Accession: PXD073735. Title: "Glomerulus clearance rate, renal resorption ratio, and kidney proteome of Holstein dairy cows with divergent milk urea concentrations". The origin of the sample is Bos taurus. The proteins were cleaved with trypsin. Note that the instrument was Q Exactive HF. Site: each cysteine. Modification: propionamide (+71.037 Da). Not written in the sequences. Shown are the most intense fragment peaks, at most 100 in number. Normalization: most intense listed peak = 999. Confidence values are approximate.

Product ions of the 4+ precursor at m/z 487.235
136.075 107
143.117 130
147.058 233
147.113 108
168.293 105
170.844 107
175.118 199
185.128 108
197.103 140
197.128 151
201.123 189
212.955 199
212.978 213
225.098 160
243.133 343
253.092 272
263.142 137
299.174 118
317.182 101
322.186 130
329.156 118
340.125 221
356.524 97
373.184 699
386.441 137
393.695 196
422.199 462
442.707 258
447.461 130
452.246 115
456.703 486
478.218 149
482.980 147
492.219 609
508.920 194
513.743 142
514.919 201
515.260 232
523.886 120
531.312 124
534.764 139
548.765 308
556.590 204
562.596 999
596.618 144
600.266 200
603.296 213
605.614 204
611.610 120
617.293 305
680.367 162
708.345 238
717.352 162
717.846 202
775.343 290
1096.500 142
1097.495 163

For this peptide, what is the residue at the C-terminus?
Leucine or isoleucine, i.e. L/I.

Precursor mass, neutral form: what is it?
First m/z − 1.00728, then × 4: 1944.911 Da.

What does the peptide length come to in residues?
It has 16 residues.

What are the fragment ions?
b14 3+ at 562.596; b3 at 373.184; b8 2+ at 492.219; b7 2+ at 456.703; y2-H2O at 243.133; b9 2+ at 548.765; b10 2+ at 617.293; b6 at 775.343; DH internal at 253.092; b12-H2O 2+ at 708.345; SHD internal at 340.125; b15 3+ at 605.614; y5 at 600.266; IS internal at 201.123; b12 2+ at 717.352; SH internal at 225.098; precursor-NH3 4+ at 482.980; SH-CO internal at 197.103; HAL internal at 322.186; AL internal at 185.128

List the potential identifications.
RTDLCDHALHISHDEL, 99%

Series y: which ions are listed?
y5.

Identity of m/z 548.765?
The signal at m/z 548.765 is annotated b9 2+: the first 9 residues (RTDLCDHAL), charge 2+.